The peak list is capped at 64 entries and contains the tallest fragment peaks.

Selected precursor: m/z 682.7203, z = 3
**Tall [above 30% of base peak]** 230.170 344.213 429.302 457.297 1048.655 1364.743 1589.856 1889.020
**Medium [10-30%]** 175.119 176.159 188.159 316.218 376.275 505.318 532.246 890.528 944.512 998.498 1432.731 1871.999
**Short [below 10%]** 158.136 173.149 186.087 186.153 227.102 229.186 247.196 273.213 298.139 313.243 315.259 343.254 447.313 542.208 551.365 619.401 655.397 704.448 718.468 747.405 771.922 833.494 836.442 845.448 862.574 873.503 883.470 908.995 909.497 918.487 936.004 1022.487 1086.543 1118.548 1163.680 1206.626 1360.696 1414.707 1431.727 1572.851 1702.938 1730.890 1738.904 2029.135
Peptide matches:
1. (+229.16)-NIPEAEDWK(+229.16)EK(+229.16) (prob. 99%)
Modifications: a TMT 6/10/11-plex tag on the N-terminus, a TMT 6/10/11-plex tag on K9 and a TMT 6/10/11-plex tag on K11
Molecular formula: C84[13C]12H151N18[15N]3O27
Monoisotopic mass: 2045.1402 Da
Precursor error: -0.5 ppm
Cleavages seen: 7 of 10
Measured neutral mass: 2045.139 Da
Stretches of unproven order: P3-E6
Peak annotations: internal PE (227.102), cleaved tag (230.170), internal PEA (298.139), a1 (316.218), b1 (344.213), y1 (376.275), a2 (429.302), b2 (457.297), y2 (505.318), internal PEAED (542.208), y3 (862.574), b6 (883.470), b7 (998.498), y4 (1048.655), y5 (1163.680), y9 (1589.856), y10 (1702.938)

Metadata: Proteins were digested with trypsin. Measurements were performed with Orbitrap Fusion Lumos as the instrument.